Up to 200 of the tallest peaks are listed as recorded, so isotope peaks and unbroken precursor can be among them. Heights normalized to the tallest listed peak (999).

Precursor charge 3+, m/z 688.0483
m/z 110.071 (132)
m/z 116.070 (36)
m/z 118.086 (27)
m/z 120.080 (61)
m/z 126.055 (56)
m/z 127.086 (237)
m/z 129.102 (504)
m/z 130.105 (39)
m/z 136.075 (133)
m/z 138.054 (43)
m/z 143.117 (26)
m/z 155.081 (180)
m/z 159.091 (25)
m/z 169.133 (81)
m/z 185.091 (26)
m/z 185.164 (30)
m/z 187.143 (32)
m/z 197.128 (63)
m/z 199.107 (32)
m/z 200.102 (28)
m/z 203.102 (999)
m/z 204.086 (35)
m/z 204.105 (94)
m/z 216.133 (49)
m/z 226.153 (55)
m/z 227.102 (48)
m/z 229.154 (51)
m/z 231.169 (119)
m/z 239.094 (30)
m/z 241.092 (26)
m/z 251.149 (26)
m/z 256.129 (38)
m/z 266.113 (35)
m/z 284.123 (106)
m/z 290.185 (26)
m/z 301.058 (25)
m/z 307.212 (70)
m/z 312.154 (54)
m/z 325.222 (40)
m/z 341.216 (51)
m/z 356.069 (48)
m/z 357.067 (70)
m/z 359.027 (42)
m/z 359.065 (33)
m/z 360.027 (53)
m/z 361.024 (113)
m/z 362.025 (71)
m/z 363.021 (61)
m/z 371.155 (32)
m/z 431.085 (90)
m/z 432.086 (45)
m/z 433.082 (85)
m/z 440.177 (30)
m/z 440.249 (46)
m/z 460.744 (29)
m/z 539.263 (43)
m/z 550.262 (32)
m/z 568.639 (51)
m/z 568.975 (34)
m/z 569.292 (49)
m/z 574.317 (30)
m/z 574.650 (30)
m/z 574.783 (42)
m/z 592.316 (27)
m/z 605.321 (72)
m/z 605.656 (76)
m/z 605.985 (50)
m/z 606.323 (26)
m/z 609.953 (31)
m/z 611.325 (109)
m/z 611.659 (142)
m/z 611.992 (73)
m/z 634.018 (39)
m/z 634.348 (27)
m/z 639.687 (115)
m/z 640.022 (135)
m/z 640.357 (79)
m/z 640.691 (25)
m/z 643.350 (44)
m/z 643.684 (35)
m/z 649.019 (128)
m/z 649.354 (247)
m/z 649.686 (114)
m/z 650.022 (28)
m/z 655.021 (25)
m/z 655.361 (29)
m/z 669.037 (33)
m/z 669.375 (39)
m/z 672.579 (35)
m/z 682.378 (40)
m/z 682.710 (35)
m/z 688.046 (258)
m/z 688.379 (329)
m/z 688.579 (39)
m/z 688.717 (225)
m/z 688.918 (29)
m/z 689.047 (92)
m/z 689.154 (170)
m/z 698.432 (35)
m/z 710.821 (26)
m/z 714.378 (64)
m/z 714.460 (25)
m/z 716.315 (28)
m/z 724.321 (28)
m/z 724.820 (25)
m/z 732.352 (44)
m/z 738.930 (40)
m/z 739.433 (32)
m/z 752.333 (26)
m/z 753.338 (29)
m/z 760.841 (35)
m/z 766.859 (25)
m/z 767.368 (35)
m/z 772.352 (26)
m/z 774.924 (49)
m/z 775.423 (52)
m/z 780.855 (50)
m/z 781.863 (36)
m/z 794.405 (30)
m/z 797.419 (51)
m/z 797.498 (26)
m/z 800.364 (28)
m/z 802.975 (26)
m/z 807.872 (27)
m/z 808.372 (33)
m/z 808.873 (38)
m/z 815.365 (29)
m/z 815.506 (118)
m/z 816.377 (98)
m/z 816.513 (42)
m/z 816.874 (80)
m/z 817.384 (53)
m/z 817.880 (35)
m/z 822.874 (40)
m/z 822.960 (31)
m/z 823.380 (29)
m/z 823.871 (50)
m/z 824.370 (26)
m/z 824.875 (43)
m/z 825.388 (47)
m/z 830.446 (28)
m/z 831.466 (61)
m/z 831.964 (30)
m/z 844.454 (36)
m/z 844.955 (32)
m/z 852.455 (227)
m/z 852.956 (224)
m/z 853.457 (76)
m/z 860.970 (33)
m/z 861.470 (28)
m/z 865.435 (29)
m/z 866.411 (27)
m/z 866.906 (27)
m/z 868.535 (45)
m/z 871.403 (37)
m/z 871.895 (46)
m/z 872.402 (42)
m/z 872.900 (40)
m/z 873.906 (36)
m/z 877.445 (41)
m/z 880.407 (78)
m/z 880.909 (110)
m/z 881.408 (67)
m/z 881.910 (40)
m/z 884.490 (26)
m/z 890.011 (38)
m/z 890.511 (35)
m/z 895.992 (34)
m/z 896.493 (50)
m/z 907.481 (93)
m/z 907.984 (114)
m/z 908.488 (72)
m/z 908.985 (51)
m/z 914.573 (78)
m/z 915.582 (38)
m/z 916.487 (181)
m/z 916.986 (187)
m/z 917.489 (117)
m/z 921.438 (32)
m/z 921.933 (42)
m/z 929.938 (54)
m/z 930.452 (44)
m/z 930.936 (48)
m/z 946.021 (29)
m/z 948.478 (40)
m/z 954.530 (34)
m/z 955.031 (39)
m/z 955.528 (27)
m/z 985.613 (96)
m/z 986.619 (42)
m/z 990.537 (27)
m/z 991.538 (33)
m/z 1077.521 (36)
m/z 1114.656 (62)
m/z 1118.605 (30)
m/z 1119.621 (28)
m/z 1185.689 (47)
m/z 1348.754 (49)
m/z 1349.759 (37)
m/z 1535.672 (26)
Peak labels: 118.09 y1; 231.17 y2; 714.46 y6; 815.51 y7; 914.57 y8; 985.61 y9; 1114.66 y10; 1185.69 y11; 1348.75 y12; 738.93 y13 2+; 802.98 y14 2+; 890.01 y16 2+; 954.53 y17 2+; 669.04 y18 3+; 155.08 b2; 284.12 b3; 371.16 b4; 714.38 b7; 877.45 b8; 948.48 b9; 1077.52 b10; 539.26 b10 2+; 574.78 b11 2+; 852.46 b16 2+; 916.49 b17 2+; 341.22 y3-H2O; 797.50 y7-H2O; 946.02 y17-NH3 2+; 266.11 b3-H2O; 440.18 b5-H2O; 907.48 b17-H2O 2+; 127.09 a2; 256.13 a3; 682.38 parent-NH3 3+; 688.05 parent 3+; 136.08 imm(Y); 669.38 y18 3+ isotope; 682.71 parent-NH3 3+ isotope; 688.38 parent 3+ isotope; 688.72 parent 3+ 2nd isotope; 689.05 parent 3+ 3rd isotope; 739.43 y13 2+ isotope; 816.51 y7 isotope; 852.96 b16 2+ isotope; 853.46 b16 2+ 2nd isotope; 890.51 y16 2+ isotope; 907.98 b17-H2O 2+ isotope; 908.49 b17-H2O 2+ 2nd isotope; 908.99 b17-H2O 2+ 3rd isotope; 915.58 y8 isotope; 916.99 b17 2+ isotope; 917.49 b17 2+ 2nd isotope; 955.03 y17 2+ isotope; 955.53 y17 2+ 2nd isotope; 986.62 y9 isotope; 1349.76 y12 isotope
Putative peptide: GPESSKKYAEAVTRAKQIV (confident)
Chemical formula: C90H152N26O29
Calculated monoisotopic mass: 2061.1219 Da
Precursor error: +0.6 ppm
Intensity explained: 35%
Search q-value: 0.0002
Protein match: Phosphoglycerate kinase 1 (PGK1, P00558)
Location: 317-335
Organism: Homo sapiens
Observed mass: 2061.123 Da
Order not shown by the fragments: R14-K16

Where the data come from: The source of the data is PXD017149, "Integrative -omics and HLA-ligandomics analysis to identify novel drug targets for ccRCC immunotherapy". The sample was taken from Homo sapiens. Conditions of this sample: material: tumor tissue; clinical group: clear cell renal cell carcinoma; extract: HLA class II peptides (Tü39 and L243 immunoprecipitation). No protease was used to prepare these peptides. Measured on LTQ Orbitrap (HCD).